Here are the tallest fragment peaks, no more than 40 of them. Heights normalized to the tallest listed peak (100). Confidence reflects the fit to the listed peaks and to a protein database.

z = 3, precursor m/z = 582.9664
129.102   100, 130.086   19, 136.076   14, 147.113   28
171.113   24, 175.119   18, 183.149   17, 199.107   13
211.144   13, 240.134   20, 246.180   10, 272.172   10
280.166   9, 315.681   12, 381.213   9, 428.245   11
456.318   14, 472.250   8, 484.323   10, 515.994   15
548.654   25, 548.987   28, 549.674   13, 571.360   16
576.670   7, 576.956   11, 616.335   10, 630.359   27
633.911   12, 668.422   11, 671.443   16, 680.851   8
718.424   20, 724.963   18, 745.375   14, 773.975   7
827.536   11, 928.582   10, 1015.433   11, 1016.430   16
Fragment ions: 240.134 is b2-H2O, 718.424 is y6, 175.119 is y1, 571.360 is y5, 745.375 is y13(2+), 576.956 is prec-H2O(3+), 428.245 is y7(2+), 616.335 is y11(2+), 484.323 is y4, 680.851 is y12(2+)
Suggested sequence: EKEEFASAHFSPVLR (prob. 99%)
Monoisotopic mass: 1745.8737 Da
Error: +2.1 ppm
Share of listed intensity explained: 21%
Source protein: Telomere length regulation protein TEL2 homolog (TELO2, Q9Y4R8)
Taxon: Homo sapiens
Neutral mass: 1745.877 Da
Order not fixed by the main ion series: E1-K2, F5-A8, P12-L14

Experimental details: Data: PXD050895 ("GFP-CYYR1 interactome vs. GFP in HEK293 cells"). The sample material stems from Homo sapiens. Proteins were proteolysed with trypsin. Mass spectrometer Q Exactive HF-X, fragmentation HCD.